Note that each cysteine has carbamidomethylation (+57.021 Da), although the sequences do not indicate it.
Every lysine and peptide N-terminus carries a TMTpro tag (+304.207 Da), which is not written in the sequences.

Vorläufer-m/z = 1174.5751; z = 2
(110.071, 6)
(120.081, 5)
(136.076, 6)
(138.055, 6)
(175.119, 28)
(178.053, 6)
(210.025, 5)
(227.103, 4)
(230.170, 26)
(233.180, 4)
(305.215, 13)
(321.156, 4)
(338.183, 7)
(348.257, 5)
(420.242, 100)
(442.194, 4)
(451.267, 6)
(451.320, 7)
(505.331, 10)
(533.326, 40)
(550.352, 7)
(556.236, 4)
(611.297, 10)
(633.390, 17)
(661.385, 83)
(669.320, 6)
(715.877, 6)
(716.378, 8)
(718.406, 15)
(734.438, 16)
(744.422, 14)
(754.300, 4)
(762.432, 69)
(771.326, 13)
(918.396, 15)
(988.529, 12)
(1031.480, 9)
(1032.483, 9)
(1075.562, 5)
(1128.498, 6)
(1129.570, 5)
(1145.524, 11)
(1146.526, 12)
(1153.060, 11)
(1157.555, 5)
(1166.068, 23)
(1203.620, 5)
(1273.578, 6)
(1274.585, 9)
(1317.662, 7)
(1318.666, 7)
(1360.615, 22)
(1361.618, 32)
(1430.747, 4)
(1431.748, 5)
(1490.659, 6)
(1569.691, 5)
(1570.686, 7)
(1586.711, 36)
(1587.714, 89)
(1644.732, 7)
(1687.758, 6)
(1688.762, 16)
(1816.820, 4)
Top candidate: DLQTPESQNLFCCLYR
Probability: 99%
Runners-up: -
Chemical formula: C95[13C]7H159N25[15N]2O32S2; Monoisotopic mass: 2347.1261 Da; Error: +4.0 ppm; Explained intensity: 74%; Cleavages seen: 14 of 15; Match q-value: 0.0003; From protein: Protein VAC14 homolog (Vac14, Q80WQ2); Organism: Mus musculus; Residues the ladder does not order: P5-E6
Labelled peaks:
F immonium 120.081
Y immonium 136.076
y1 175.119
PE internal 227.103
cleaved tag 305.215
y2-NH3 321.156
y2 338.183
b1 420.242
PESQ internal 442.194
y3 451.267
a2 505.331
b2 533.326
PESQN internal 556.236
y4 611.297
a3 633.390
b3 661.385
PESQNL internal 669.320
a4 734.438
b4-H2O 744.422
y5-NH3 754.300
b4 762.432
y5 771.326
y6 918.396
b6 988.529
y7 1031.480
y7 isotope 1032.483
b7 1075.562
y8-NH3 1128.498
y8 1145.524
y8 isotope 1146.526
p-NH3++ 1166.068
b8 1203.620
y9 1273.578
b9 1317.662
b9 isotope 1318.666
y10 1360.615
y10 isotope 1361.618
b10 1430.747
b10 isotope 1431.748
y12-NH3 1569.691
y12-NH3 isotope 1570.686
y12 1586.711
y13 1687.758

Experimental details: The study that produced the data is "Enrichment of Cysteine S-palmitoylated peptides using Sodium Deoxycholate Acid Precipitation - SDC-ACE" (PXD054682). The study covers Acyrthosiphon pisum and Mus musculus. Carbonate membrane enrichment, NEM blocking of free cysteines, Lys-C/trypsin digestion, TMTpro labelling, SDC acid precipitation, DTT de-palmitoylation and iodoacetamide alkylation, high-pH RP fractionation into 20 fractions; nanoLC C18, Orbitrap Exploris 480, HCD. Proteolytic enzyme: trypsin. Fragmentation by HCD.